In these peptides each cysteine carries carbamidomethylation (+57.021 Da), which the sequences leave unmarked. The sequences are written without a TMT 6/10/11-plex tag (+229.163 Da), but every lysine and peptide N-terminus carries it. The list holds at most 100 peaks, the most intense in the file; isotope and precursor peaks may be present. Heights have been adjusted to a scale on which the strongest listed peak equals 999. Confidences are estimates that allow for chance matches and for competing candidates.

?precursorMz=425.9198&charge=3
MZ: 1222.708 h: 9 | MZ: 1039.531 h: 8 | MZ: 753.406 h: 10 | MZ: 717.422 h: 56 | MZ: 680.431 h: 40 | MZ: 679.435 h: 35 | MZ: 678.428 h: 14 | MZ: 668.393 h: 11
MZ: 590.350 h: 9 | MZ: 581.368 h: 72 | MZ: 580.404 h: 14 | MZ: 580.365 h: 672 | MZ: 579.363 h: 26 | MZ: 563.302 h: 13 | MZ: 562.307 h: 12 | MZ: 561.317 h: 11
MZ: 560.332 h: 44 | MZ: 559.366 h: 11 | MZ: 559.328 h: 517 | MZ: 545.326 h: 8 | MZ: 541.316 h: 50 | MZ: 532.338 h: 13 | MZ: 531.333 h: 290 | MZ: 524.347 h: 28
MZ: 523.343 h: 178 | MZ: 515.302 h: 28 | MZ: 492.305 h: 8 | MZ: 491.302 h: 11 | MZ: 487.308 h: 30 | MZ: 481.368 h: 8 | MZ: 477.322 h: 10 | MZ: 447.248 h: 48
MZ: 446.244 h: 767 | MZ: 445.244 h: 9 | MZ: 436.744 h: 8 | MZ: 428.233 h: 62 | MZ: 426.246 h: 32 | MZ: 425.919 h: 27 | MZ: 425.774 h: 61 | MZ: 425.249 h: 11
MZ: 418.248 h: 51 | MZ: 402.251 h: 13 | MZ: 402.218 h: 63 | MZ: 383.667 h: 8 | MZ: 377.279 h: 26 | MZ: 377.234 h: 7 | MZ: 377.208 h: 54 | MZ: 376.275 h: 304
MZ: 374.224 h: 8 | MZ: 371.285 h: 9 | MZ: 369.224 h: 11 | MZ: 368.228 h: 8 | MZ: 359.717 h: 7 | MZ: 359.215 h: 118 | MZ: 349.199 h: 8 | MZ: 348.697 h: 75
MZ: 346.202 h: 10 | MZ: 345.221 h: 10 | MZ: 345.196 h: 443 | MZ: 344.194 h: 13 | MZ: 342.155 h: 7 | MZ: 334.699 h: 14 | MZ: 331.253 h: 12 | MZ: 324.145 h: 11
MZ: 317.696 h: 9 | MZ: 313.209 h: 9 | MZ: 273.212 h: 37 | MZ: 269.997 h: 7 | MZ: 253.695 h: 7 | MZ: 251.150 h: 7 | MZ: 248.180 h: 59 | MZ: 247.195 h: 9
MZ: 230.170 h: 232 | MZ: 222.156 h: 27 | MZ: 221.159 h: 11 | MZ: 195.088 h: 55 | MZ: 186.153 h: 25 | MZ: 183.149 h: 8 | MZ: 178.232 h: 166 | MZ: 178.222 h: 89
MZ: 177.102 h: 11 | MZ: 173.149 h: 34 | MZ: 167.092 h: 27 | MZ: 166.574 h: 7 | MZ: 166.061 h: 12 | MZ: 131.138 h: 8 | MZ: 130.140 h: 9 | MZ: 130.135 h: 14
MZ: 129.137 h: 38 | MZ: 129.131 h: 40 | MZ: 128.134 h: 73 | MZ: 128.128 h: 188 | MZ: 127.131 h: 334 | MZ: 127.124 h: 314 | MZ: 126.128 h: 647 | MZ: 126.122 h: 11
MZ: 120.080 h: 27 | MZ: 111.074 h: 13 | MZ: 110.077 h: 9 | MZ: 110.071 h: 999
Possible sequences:
#1 N(deam)TIHGFK (99%)
Matched intensity: 86%; Cleavages seen: 6 of 6; Neutral mass: 1274.738 Da; Order not shown by the fragments: none
Fragment matches: 110.071 [Imm-H], 111.074 [Imm-H M+1], 120.080 [Imm-F], 126.122 [reporter], 126.128 [reporter], 127.124 [reporter], 127.131 [reporter], 128.128 [reporter], 128.134 [reporter], 129.131 [reporter], 129.137 [reporter], 130.135 [reporter], 130.140 [reporter], 131.138 [reporter], 167.092 [int(HG-CO)], 195.088 [int(HG)], 230.170 [cleaved tag], 251.150 [int(IH)], 342.155 [int(HGF)], 345.196 [b1], 346.202 [b1 M+1], 348.697 [b4²⁺], 349.199 [b4²⁺ M+1], 359.215 [y4²⁺], 359.717 [y4²⁺ M+1], 376.275 [y1], 377.208 [b5²⁺], 377.279 [y1 M+1], 418.248 [a2], 425.919 [precursor³⁺], 428.233 [b2-H2O], 446.244 [b2], 447.248 [b2 M+1], 523.343 [y2], 524.347 [y2 M+1], 531.333 [a3], 532.338 [a3 M+1], 541.316 [b3-H2O], 559.328 [b3], 560.332 [b3 M+1], 580.365 [y3], 581.368 [y3 M+1], 717.422 [y4], 753.406 [b5]

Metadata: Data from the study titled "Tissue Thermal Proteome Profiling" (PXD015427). Sample from Rattus norvegicus. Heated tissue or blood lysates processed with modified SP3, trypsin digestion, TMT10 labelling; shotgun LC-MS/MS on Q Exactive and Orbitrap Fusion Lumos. Digestion: trypsin. Fragmentation type: HCD.